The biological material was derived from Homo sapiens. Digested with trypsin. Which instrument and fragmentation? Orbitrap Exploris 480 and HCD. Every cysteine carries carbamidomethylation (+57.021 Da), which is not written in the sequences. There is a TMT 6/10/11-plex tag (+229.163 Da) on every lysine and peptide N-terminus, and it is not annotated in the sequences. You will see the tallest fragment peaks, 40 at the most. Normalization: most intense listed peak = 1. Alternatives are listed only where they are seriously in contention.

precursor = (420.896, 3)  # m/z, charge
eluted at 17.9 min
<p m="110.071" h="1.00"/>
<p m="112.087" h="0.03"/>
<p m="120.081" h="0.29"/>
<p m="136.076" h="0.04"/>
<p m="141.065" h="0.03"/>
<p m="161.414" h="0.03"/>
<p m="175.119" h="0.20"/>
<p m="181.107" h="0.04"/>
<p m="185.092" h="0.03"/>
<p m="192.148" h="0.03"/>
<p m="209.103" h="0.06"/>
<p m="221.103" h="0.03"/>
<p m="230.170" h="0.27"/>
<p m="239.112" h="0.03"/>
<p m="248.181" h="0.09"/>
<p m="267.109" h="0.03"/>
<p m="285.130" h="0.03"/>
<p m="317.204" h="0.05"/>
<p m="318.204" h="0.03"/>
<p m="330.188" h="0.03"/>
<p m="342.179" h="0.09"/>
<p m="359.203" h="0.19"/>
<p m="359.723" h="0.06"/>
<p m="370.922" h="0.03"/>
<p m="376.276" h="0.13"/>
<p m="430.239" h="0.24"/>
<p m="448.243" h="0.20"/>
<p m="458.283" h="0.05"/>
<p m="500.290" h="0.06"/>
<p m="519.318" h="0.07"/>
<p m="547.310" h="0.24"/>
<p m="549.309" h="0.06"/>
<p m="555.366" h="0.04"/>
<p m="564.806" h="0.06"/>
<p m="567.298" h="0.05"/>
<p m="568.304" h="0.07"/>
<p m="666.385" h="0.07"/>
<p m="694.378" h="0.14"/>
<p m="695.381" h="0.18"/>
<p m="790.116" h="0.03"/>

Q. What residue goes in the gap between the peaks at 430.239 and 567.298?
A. The two peaks differ by 137.059; this matches histidine (H), residue mass 137.059.

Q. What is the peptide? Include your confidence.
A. SMVFHAPSR
Conf.: 99%

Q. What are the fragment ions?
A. imm(H) = 110.071, imm(F) = 120.081, whole tag = 230.170, b3 = 547.310, y4 = 430.239, y1 = 175.119, b2 = 448.243, y3 = 359.203, b4 = 694.378, y3-NH3 = 342.179, a4 = 666.385, a3 = 519.318, internal HA = 209.103, y5 = 567.298, b1 = 317.204, internal HA-CO = 181.107, internal PS = 185.092, imm(R-NH3) = 112.087

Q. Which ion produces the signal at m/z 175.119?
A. The identity of the m/z 175.119 peak is y1: the last residue (R), charge 1+.

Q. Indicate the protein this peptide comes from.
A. Multiple epidermal growth factor-like domains protein 8 (MEGF8, Q7Z7M0), residues 393 to 401.